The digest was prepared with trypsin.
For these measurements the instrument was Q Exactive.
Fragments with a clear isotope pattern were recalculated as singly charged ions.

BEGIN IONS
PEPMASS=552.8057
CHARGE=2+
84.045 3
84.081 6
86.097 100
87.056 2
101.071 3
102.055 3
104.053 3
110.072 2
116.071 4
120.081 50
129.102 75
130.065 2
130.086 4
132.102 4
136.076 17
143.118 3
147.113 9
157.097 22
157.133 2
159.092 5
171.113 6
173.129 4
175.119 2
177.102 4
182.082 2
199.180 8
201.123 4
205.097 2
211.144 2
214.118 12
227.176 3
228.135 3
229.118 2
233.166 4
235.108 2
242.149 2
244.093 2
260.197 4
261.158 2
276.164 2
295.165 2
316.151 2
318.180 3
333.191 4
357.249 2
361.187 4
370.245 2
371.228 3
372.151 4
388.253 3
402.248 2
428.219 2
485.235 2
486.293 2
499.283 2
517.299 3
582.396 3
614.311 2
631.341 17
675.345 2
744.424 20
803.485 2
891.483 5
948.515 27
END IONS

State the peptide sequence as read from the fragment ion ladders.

The neutral mass calculated from the precursor m/z 552.8057 and charge 2+ is 1103.597 Da.

y series, read from the C-terminus, beginning at water plus a proton (19.018):
y1 147.113: +128.095 = K
y2 260.197: +113.084 = L/I
y3 388.253: +128.056 = Q
y4 517.299: +129.046 = E
y5 631.341: +114.042 = N
y6 744.424: +113.083 = L/I
y8 948.515: +204.091 = a gap, perhaps F + G
Remainder from the last y ion to MH+: 156.09 = a gap, perhaps R, or G + V

The b ladder begins at 1.007 (a proton) and is read from the N-terminus:
b 157.097: +156.090 = a gap, perhaps R, or G + V
b 214.118: +57.021 = G
b 361.187: +147.069 = F

Putting the steps together: <gap 156.090>GFLNEQLK. This is not a full sequence. I and L are not distinguished.

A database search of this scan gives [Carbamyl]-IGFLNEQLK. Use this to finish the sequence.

The gap of 156.090 is [Carbamyl]-I, calculated 156.090.
The peptide's calculated mass is 1103.598 Da.

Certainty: 90%
Ion assignments:
* 147.113 = y(1)
* 260.197 = y(2)
* 388.253 = y(3)
* 517.299 = y(4)
* 631.341 = y(5)
* 744.424 = y(6)
* 948.515 = y(8)
* 157.097 = b(1)
* 214.118 = b(2)
* 361.187 = b(3)
* 130.086 = y(1)-NH3
* 370.245 = y(3)-H2O
* 371.228 = y(3)-NH3
* 499.283 = y(4)-H2O
* 614.311 = y(5)-NH3
* 129.102 = a(1)
* 333.191 = a(3)
* 177.102 = GF-CO internal
* 205.097 = GF internal
* 228.135 = LN internal
* 233.166 = FL-CO internal
* 242.149 = QL internal
* 244.093 = NE internal
* 261.158 = FL internal
* 318.180 = GFL internal
* 372.151 = NEQ internal
* 485.235 = LNEQ internal
* 84.045 = imm. E-H2O
* 84.081 = imm. K-NH3
* 86.097 = imm. L/I
* 87.056 = imm. N
* 101.071 = imm. Q
* 102.055 = imm. E
* 120.081 = imm. F